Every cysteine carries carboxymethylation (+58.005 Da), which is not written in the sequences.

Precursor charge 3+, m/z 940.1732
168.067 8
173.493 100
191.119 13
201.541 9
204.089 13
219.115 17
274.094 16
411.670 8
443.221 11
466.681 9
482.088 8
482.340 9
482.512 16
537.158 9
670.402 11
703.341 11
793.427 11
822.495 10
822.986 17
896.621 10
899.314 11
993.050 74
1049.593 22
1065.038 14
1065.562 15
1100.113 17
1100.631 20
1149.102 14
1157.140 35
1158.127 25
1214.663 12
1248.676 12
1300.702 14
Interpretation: AFSSLNTLPEDLRPIVPLFCSVLTK, 0.90
Chemical formula: C129H208N30O38S
Monoisotopic mass: 2817.4987 Da
Error: -0.3 ppm
Matched intensity: 40%
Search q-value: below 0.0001
Matched peaks:
- 993.050: y17++
- 1157.140: y20++
- 1049.593: y18++
- 1100.113: y19++
- 219.115: b2
- 1065.562: y9
- 1300.702: y23++
- 191.119: a2
- 1248.676: y22-NH3++
- 703.341: b7-H2O
- 822.495: y14++

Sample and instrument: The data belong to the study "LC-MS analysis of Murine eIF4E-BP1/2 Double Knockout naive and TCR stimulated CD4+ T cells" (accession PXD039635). Biological source: Mus musculus. Recorded for this sample: material: CD4+ T cells. Digestion: trypsin. Data acquired on Orbitrap Fusion.